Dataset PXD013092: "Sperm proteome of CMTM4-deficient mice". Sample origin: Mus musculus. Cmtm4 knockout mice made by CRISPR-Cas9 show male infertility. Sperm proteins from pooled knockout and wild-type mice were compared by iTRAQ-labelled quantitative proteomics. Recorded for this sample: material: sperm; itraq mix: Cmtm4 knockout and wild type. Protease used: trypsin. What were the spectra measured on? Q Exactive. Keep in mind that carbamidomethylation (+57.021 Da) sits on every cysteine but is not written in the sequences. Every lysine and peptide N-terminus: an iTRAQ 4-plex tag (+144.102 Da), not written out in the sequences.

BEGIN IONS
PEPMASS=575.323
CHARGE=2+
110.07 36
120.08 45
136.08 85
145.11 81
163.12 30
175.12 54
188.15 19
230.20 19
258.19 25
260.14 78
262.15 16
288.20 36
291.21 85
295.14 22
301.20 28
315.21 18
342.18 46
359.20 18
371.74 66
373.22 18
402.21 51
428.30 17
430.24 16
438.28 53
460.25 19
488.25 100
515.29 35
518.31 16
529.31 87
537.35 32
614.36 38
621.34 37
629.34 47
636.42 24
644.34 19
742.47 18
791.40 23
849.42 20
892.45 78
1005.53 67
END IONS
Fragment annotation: y1 (175.12) | y2 (262.15) | y3 (359.20) | y4 (430.24) | y5 (529.31) | y6 (644.34) | y7 (791.40) | y8 (892.45) | b1 (258.19) | b4 (621.34) | y3-17 (342.18) | a1 (230.20) | immonium F (120.08) | tag ion (145.11)
Sequences that fit:
* ITFDVAPSR: secure, 99%
PTMs: only the fixed ones; Calculated mass: 1148.6312 Da; Intensity explained: 35%; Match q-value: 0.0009; Protein match: BOS complex subunit NOMO1 (Nomo1, Q6GQT9); Taxon: Mus musculus; Precursor neutral mass: 1148.631 Da